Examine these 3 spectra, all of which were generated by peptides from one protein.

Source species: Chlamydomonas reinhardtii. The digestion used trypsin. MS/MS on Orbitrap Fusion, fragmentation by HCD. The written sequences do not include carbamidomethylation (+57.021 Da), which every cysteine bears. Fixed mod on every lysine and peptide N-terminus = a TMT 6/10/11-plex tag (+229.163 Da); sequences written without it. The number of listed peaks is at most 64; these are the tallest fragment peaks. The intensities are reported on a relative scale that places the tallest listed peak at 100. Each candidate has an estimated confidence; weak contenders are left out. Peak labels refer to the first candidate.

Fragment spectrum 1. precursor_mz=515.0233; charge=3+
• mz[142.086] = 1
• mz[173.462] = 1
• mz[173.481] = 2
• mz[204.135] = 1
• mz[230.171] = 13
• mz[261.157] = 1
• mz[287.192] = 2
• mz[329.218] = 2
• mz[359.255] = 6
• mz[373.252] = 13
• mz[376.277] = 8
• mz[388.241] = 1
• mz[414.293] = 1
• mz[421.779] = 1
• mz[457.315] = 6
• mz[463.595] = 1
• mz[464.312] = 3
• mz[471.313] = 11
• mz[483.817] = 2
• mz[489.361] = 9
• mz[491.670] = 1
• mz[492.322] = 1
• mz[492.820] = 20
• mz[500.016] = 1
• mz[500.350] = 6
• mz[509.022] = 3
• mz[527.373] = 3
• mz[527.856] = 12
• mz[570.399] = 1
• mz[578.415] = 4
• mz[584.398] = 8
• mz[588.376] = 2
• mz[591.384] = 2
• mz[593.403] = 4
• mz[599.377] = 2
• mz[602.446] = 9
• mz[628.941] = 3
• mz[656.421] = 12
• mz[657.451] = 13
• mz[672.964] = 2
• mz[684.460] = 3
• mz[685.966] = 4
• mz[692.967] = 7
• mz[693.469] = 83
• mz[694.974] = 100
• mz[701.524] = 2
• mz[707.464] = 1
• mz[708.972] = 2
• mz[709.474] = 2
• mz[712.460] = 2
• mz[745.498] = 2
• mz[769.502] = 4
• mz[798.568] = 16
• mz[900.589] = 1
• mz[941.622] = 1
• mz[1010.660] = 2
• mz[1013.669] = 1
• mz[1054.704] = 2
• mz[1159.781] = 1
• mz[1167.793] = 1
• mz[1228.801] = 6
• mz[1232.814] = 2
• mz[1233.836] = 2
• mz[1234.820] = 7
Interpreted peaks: 376.277 (y1), 489.361 (y2), 602.446 (y3), 798.568 (y5), 578.415 (y6++), 628.941 (y7++), 287.192 (b1), 388.241 (b2), 745.498 (b3), 373.252 (b3++), 421.779 (b4++), 941.622 (b5), 471.313 (b5++), 1054.704 (b6), 527.856 (b6++), 1167.793 (b7), 584.398 (b7++), 509.022 (p-H2O+++), 230.171 (cleaved tag)
Ranking:
- GTKPVLLK [99%]

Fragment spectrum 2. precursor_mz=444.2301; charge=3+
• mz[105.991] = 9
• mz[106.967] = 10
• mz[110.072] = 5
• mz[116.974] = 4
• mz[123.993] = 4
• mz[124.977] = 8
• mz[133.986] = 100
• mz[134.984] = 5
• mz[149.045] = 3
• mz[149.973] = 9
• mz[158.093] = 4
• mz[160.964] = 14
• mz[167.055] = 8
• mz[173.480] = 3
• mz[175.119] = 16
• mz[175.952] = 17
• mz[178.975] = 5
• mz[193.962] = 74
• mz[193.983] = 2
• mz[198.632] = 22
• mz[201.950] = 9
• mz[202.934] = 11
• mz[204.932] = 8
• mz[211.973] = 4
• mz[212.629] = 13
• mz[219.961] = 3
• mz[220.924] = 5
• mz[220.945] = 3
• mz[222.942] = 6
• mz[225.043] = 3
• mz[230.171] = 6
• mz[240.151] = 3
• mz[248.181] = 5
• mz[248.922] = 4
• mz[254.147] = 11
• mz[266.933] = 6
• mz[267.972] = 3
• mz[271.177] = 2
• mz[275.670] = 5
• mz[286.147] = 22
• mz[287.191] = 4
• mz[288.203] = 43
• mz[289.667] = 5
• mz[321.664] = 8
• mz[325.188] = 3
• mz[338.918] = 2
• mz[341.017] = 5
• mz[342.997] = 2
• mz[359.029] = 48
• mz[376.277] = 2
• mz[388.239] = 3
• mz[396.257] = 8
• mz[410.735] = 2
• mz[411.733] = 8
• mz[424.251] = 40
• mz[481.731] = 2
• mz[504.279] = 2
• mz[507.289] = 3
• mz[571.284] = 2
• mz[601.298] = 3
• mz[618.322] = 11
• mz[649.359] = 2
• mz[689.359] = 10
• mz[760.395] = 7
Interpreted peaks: 175.119 (y1), 288.203 (y2), 504.279 (y4), 618.322 (y5), 689.359 (y6), 760.395 (y7), 287.191 (b1), 424.251 (b2), 212.629 (b2++), 571.284 (b3), 286.147 (b3++), 321.664 (b4++), 158.093 (y1-NH3), 271.177 (y2-NH3), 601.298 (y5-NH3), 507.289 (b3-CH4SO), 649.359 (b5-CH4SO), 396.257 (a2), 110.072 (imm(H)), 230.171 (cleaved tag)
Ranking:
- GHM(ox)AANTDIR [99%]

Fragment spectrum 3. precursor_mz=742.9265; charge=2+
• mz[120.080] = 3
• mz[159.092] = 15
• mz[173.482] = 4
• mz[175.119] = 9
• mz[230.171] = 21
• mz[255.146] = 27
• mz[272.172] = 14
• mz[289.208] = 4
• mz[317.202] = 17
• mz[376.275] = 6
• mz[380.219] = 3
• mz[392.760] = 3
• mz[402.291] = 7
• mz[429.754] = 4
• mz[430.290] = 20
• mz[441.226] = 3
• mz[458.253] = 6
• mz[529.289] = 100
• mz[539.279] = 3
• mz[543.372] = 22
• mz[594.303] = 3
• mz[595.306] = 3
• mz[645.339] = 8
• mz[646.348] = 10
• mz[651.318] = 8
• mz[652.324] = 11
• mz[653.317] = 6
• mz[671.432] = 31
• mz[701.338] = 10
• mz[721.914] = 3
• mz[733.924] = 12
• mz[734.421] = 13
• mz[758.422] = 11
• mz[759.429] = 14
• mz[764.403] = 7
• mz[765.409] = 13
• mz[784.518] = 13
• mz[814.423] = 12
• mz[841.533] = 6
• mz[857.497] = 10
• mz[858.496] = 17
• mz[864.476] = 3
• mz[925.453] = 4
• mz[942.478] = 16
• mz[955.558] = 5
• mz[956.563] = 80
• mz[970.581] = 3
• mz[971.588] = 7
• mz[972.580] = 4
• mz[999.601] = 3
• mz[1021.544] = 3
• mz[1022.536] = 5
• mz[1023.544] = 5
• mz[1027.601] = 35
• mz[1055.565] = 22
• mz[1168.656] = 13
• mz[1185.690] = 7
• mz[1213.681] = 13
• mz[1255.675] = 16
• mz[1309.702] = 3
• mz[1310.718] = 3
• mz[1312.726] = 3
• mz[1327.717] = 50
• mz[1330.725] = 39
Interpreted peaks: 175.119 (y1), 272.172 (y2), 458.253 (y3), 529.289 (y4), 701.338 (y6), 814.423 (y7), 942.478 (y8), 1055.565 (y9), 1168.656 (y10), 317.202 (b1), 430.290 (b2), 543.372 (b3), 671.432 (b4), 784.518 (b5), 841.533 (b6), 956.563 (b7), 1027.601 (b8), 1213.681 (b9), 255.146 (y2-NH3), 441.226 (y3-NH3), 925.453 (y8-NH3), 289.208 (a1), 402.291 (a2), 999.601 (a8), 1185.690 (a9), 733.924 (p-H2O++), 734.421 (p-NH3++), 159.092 (imm(W)), 230.171 (cleaved tag)
Ranking:
- SLLQLGDAWPR [99%]

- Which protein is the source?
  Acetyl-coenzyme A synthetase (CHLRE_07g353450v5, A8JFR9).

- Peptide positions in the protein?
  GHMAANTDIR (62-71), GTKPVLLK (203-210), SLLQLGDAWPR (380-390).

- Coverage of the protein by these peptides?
  Of the 667 residues in the protein, the peptides cover 29, or 4%.